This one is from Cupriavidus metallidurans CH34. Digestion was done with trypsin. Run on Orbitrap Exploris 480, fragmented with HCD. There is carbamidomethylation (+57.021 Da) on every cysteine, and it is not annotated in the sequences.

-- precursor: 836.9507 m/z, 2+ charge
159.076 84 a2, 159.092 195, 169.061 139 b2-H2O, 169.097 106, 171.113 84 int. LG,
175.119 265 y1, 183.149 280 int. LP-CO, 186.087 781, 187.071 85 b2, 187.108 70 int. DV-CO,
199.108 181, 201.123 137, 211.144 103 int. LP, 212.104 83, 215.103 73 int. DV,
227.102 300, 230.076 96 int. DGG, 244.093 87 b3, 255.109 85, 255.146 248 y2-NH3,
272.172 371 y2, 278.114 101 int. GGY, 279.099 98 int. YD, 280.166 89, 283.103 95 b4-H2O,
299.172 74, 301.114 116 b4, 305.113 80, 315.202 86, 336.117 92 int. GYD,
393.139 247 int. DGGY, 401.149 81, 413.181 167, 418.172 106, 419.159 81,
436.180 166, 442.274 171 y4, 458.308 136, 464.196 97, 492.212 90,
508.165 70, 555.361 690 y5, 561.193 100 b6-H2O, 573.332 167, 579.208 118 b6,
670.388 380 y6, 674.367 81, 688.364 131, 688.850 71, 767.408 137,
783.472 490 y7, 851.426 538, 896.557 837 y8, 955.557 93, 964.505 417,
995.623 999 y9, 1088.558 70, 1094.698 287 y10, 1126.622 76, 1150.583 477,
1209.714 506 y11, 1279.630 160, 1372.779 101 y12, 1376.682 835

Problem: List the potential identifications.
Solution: ADGGYDVVLLDLGLPR
Conf.: 99%
Alternatives: none found
Likely co-fragmented peptide: ANLPEWLYDDLVAR (2+), giving b2 (186.09); b3 (299.17); y4 (458.31); y5 (573.33); y6 (688.36); y7 (851.43); y8 (964.51); y9 (1150.58); y10 (1279.63); y11 (1376.68)